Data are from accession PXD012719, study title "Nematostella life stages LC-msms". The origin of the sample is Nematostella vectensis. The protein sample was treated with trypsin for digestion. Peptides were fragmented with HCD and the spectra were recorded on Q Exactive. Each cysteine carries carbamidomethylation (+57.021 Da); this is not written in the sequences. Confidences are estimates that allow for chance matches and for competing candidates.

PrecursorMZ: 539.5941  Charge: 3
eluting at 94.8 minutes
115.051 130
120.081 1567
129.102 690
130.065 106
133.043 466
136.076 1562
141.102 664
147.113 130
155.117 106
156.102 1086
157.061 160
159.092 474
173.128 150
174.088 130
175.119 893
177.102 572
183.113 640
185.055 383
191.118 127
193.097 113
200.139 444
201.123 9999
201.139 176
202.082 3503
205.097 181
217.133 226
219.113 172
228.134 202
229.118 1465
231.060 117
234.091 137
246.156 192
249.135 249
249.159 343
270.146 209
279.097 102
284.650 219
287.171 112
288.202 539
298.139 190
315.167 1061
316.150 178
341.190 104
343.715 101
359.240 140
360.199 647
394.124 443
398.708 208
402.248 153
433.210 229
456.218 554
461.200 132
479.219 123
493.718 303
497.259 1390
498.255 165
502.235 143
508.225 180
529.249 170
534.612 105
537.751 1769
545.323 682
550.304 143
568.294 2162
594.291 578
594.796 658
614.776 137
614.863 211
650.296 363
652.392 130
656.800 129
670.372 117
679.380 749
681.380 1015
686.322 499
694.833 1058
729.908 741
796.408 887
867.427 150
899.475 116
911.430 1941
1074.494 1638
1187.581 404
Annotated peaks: 175.119 (y_1), 246.156 (y_2), 360.199 (y_3), 497.259 (y_4), 249.135 (y_4++), 568.294 (y_5), 284.650 (y_5++), 681.380 (y_6), 341.190 (y_6++), 796.408 (y_7), 398.708 (y_7++), 911.430 (y_8), 456.218 (y_8++), 1074.494 (y_9), 537.751 (y_9++), 1187.581 (y_10), 594.291 (y_10++), 694.833 (y_12++), 229.118 (b_2), 316.150 (b_3), 298.139 (b_3-H2O), 201.123 (a_2), 174.088 (int(SN-CO)), 200.139 (int(NL-CO)), 202.082 (int(SN)), 228.134 (int(NL)), 231.060 (int(DD)), 279.097 (int(YD)), 315.167 (int(ISN)), 394.124 (int(YDD)), 136.076 (immonium Y), 594.796 (y_10++ iso1)
Candidate: DISNLYDDIAHNAR
Estimated confidence: confident
Alternative assignments: none found
Mods: none
Error: +0.9 ppm
Explained intensity: 70%
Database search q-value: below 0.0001
Source protein: Talin (NEMVEDRAFT_v1g159935, A7RL15)
Protein's organism: Nematostella vectensis
Measured neutral mass: 1615.760 Da
Order taken from the database: D1-I2